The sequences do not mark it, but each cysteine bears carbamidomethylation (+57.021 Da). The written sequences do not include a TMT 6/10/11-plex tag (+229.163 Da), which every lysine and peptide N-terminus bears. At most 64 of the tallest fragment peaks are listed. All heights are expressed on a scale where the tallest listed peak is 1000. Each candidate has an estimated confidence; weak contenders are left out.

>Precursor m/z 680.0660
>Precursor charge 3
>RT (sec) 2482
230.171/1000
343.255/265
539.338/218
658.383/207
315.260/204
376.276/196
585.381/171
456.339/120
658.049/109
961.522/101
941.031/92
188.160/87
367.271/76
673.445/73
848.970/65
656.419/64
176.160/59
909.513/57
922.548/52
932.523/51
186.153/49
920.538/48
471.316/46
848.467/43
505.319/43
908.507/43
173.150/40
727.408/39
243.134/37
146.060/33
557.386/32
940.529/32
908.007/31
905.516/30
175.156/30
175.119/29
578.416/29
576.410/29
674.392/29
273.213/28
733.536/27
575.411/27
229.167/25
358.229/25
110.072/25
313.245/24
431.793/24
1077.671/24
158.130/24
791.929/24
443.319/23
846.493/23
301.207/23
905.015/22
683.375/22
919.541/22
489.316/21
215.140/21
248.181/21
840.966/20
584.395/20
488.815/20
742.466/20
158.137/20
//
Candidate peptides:
1) ILEAW(kyn)DTNEKK, probability 90%
Modified residues: oxidation to kynurenine on W5
Theoretical neutral mass: 2037.1715 Da
Backbone bonds with an ion: 10 of 10
Protein match: Serine/threonine-protein phosphatase 6 regulatory subunit 3 (Ppp6r3, Q922D4)
Organism: Mus musculus
Neutral mass: 2037.176 Da
Residues the ladder does not order: none
Fragment assignments: intact tag (230.17) | a1 (315.26) | b1 (343.26) | y2++ (367.27) | y1 (376.28) | y3++ (431.79) | b2 (456.34) | y4++ (488.82) | y4++ isotope (489.32) | y5++ (539.34) | a3 (557.39) | b3 (585.38) | b4 (656.42) | prec-NH3+++ (674.39) | y7-NH3++ (683.38) | y8++ (727.41) | y2 (733.54) | y9++ (791.93) | b5 (846.49) | y10++ (848.47) | y10++ isotope (848.97) | b6 (961.52) | y5 (1077.67)

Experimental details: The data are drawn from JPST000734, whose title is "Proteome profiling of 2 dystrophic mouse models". Sampled organism(s): Mus musculus. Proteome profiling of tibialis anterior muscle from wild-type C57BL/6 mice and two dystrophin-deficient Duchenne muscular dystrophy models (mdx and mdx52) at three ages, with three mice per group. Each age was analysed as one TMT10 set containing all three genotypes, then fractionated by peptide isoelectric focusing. Experimental condition: strain: C57BL/6 background; material: tibialis anterior muscle; health: mixed: healthy and Duchenne muscular dystrophy models; time: 80 weeks of age; multiplexed genotypes: wild type, mdx, mdx52 (3 mice each); fraction: IEF fraction 66. The protease here was trypsin. Fragmentation: HCD; instrument: Q Exactive.